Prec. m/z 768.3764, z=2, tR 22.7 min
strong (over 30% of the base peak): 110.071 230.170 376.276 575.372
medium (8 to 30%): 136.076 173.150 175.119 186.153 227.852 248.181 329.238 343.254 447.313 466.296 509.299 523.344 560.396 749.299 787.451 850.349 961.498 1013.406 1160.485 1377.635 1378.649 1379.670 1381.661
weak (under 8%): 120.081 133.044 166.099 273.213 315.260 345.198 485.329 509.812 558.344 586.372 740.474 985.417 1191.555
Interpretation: (tmt)-DEC(cam)DTYFK(tmt)
Confidence: confident, 98%
Mods: a TMT 6/10/11-plex tag on the N-terminus, carbamidomethylation on C3 and a TMT 6/10/11-plex tag on K8; Elemental formula: C62[13C]8H104N12[15N]2O22S; Bond coverage: 5 of 7; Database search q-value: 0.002; Source protein: Protein jagged-1 (JAG1, P78504); Location: 69-76; Neutral mass: 1534.738 Da; Residues the ladder does not order: E2-D4
What each peak is: F immonium = 120.081 | C(cam) immonium = 133.044 | Y immonium = 136.076 | whole tag = 230.170 | b1 = 345.198 | y1 = 376.276 | y2 = 523.344 | b4 = 749.299 | y4 = 787.451 | b5 = 850.349 | a6 = 985.417 | b6 = 1013.406 | b7 = 1160.485 | y7 = 1191.555

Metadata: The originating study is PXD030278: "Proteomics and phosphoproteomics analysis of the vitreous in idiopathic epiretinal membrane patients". Sample: Homo sapiens. Vitreous lysed with protease and phosphatase inhibitors, acetone-precipitated, trypsin-digested, TMT-labelled, high-pH RP fractionated into 9 fractions, IMAC phosphopeptide enrichment; nanoLC-MS/MS on Orbitrap Exploris 480 with FAIMS, DDA HCD. Sample details: material: vitreous humor. Digestion protease: trypsin. Setup: Orbitrap Exploris 480, HCD.